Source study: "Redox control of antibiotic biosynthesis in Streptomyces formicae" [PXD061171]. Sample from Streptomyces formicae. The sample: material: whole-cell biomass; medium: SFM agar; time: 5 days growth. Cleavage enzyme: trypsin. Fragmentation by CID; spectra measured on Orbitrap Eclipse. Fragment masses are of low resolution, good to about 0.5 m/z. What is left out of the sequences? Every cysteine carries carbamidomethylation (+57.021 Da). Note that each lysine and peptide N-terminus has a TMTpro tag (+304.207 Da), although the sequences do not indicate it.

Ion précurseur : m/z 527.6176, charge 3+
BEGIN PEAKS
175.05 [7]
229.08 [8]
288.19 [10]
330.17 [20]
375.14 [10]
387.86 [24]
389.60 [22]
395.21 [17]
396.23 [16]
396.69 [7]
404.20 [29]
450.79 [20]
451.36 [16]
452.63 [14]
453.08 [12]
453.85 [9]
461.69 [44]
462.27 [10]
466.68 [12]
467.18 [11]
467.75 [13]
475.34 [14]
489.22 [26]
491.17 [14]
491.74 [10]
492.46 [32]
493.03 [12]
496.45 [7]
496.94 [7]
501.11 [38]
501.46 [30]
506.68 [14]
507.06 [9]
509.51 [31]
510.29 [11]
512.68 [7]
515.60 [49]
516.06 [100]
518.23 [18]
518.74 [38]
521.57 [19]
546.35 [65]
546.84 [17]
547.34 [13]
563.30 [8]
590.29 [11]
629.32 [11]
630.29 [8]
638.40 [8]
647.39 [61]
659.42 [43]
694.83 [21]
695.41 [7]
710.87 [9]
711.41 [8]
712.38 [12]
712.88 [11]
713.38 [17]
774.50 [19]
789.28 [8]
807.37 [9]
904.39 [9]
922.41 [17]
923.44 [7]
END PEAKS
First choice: VAAIDCGTNSIR (0.99)
PTMs: only the fixed ones | Theoretical neutral mass: 1579.8313 Da | Precursor error: -0.2 ppm | Share of listed intensity explained: 39% | Bonds covered: 10 of 11 | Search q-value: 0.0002 | Protein: Exopolyphosphatase (KY5_3290c, A0A291Q9R7) | Taxon: Streptomyces formicae | Neutral mass: 1579.831 Da | Residues the ladder does not order: V1-A2
Annotated peaks: 175.05 y1 | 288.19 y2 | 375.14 y3 | 404.20 y7++ or b1 | 461.69 y8++ | 467.75 b6++ | 475.34 b2 | 489.22 y4 | 496.45 b7++ | 518.74 y9++ | 546.35 b3 | 546.84 b8++ | 590.29 y5 | 638.40 b10-H2O++ | 647.39 y6 or b10++ | 659.42 b4 | 694.83 b11-H2O++ | 774.50 b5 | 807.37 y7 | 922.41 y8 | 923.44 y8 M+1